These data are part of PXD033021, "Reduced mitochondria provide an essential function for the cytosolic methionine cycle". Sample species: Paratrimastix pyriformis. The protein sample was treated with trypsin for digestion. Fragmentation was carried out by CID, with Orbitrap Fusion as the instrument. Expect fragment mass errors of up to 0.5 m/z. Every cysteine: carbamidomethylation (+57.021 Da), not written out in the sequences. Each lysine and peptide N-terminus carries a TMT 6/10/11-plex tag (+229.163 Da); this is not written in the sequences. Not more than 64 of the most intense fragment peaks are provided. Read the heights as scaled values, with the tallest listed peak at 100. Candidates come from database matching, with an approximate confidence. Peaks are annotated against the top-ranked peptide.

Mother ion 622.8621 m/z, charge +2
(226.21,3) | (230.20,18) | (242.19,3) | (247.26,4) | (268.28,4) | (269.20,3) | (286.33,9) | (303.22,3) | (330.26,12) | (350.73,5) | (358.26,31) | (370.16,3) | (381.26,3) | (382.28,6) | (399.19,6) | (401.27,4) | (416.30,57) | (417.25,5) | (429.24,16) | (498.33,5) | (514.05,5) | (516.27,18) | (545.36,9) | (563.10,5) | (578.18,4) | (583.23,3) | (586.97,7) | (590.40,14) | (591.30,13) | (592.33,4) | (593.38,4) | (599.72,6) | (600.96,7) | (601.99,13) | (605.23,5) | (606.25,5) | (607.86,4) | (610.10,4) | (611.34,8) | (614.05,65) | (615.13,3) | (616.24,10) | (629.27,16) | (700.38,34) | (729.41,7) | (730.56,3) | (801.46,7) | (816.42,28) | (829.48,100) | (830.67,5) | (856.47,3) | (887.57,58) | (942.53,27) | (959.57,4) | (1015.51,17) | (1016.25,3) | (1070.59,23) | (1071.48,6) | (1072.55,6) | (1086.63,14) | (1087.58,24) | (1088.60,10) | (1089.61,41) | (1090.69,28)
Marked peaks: 303.22 [y2 +QR], 416.30 [y3 +L], 545.36 [y4 +E], 616.24 [y5 +A], 729.41 [y6 +L], 816.42 [y7 +S], 887.57 [y8 +A], 358.26 [b1 +Q], 429.24 [b2 +A], 516.27 [b3 +S], 629.27 [b4 +L], 700.38 [b5 +A], 829.48 [b6 +E], 942.53 [b7 +L], 1070.59 [b8 +Q], 399.19 [y3-NH3], 498.33 [b3-H2O], 611.34 [b4-H2O], 330.26 [a1], 401.27 [a2], 801.46 [a6], 614.05 [precursor-H2O^2+], 417.25 [y3 isotope], 730.56 [y6 isotope], 830.67 [b6 isotope], 1071.48 [b8 isotope]
Shortlist:
* QASLAELQR 0.99
Mods: only the fixed ones | Mass error: +0.7 ppm | Matched intensity: 64% | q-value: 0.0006 | Neutral mass: 1243.710 Da